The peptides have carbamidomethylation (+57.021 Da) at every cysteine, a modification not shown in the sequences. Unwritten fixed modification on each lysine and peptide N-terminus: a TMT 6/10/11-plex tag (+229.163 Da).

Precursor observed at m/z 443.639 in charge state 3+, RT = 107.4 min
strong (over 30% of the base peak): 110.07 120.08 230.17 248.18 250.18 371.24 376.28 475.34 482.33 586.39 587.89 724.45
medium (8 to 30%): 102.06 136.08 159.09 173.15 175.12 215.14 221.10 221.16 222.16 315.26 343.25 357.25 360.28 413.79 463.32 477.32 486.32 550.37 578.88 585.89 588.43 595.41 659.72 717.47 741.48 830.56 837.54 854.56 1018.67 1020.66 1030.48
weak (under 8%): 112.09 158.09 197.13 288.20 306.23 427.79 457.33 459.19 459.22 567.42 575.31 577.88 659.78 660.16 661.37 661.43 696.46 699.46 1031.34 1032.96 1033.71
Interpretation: LRIEIVK 99%
Modified residues: only the fixed ones | Formula: C56[13C]8H115N13[15N]2O14 | Theoretical neutral mass: 1327.8957 Da | Share of listed intensity explained: 49% | Bonds covered: 6 of 6 | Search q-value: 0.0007 | Protein match: Rab GTPase-binding effector protein 2 (Rabep2, Q91WG2) | Protein's organism: Mus musculus | Precursor neutral mass: 1327.895 Da | Order taken from the database: none
Fragment annotation:
* 102.06 = imm E
* 112.09 = imm R-NH3
* 230.17 = intact tag
* 250.18 = b2++
* 315.26 = a1
* 343.25 = b1
* 371.24 = b4++
* 376.28 = y1
* 427.79 = b5++
* 457.33 = y2-H2O
* 475.34 = y2
* 477.32 = b6++
* 482.33 = b2-NH3
* 588.43 = y3
* 595.41 = b3-NH3
* 699.46 = y4-H2O
* 717.47 = y4
* 724.45 = b4-NH3
* 741.48 = b4
* 830.56 = y5
* 837.54 = b5-NH3
* 854.56 = b5

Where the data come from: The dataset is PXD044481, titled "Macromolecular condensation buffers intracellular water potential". Sample: Mus musculus. Experimental condition: material: primary lung fibroblasts; tmt channels: control, hypoosmotic, hyperosmotic, low temperature, high temperature (duplicates) mixed in one run. Digestion of the proteins employed trypsin. Mass spectrometer: Q Exactive. Fragmentation method: HCD.